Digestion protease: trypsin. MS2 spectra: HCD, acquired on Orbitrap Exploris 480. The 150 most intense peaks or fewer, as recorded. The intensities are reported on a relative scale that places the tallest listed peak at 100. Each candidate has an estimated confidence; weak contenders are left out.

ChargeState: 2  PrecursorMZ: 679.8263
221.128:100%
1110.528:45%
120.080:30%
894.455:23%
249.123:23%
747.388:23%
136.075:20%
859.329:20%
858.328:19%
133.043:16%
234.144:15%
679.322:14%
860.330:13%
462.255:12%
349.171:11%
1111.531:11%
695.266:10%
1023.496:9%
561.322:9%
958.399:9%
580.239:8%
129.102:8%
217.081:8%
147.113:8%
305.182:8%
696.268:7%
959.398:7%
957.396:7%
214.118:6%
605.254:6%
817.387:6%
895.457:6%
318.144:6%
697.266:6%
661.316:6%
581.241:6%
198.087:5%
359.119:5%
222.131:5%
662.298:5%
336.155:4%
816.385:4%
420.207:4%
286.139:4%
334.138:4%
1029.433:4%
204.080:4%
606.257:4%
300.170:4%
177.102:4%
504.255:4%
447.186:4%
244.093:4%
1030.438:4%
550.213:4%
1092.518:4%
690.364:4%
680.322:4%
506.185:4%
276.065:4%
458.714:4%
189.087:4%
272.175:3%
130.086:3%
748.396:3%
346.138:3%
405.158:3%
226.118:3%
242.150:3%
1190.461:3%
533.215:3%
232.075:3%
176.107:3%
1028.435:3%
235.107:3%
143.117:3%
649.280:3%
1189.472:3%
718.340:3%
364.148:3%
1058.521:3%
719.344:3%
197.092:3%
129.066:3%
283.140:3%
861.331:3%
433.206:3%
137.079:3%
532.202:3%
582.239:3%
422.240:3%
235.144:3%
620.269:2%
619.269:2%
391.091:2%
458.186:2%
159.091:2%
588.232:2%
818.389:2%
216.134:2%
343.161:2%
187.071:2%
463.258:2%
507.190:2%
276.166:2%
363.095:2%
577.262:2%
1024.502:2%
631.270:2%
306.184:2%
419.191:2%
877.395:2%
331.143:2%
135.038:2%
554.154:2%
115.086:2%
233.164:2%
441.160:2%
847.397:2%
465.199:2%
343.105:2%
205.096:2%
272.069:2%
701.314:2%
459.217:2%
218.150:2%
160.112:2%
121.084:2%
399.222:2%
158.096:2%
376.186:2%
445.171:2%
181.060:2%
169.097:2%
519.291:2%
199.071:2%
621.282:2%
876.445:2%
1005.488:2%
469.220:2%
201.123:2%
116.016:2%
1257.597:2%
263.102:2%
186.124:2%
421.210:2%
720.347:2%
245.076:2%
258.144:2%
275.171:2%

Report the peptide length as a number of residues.
Length: 12 residues.

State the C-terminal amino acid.
Residue: lysine (K).

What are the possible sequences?
TFSEFGEVLDSK
Chance of being right: 0.99
Not ruled out: none

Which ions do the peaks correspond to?
* 120.080 = immonium F
* 121.084 = immonium F M+1
* 129.102 = y1-H2O
* 130.086 = y1-NH3
* 147.113 = y1
* 177.102 = int. FG-CO
* 187.071 = int. GE
* 189.087 = int. SE-CO
* 199.071 = int. SE-H2O
* 205.096 = int. FG
* 216.134 = y2-H2O
* 217.081 = int. SE
* 221.128 = a2
* 222.131 = a2 M+1
* 234.144 = y2
* 235.107 = int. FS
* 249.123 = b2
* 286.139 = int. GEV
* 318.144 = b3-H2O
* 334.138 = int. EFG
* 336.155 = b3
* 346.138 = int. FSE-H2O
* 349.171 = y3
* 364.148 = int. FSE
* 399.222 = int. GEVL
* 433.206 = int. FGEV
* 447.186 = b4-H2O
* 462.255 = y4
* 463.258 = y4 M+1
* 465.199 = b4
* 561.322 = y5
* 690.364 = y6
* 747.388 = y7
* 748.396 = y7 M+1
* 876.445 = y8-H2O
* 894.455 = y8
* 895.457 = y8 M+1
* 1005.488 = y9-H2O
* 1023.496 = y9
* 1024.502 = y9 M+1
* 1092.518 = y10-H2O
* 1110.528 = y10
* 1111.531 = y10 M+1
* 1257.597 = y11
Likely co-fragmented peptide: VNEDFLQC[Carbamidomethyl]AVYDC[Carbamidomethyl]DSAK (3+), giving b2 214.118, y2 218.150, y3 305.182, b3 343.161, y4 420.207, b4 458.186, y5 580.239, b5 605.254, y6 695.266, b6 718.340, y7 858.328, y8 957.396, y9 1028.435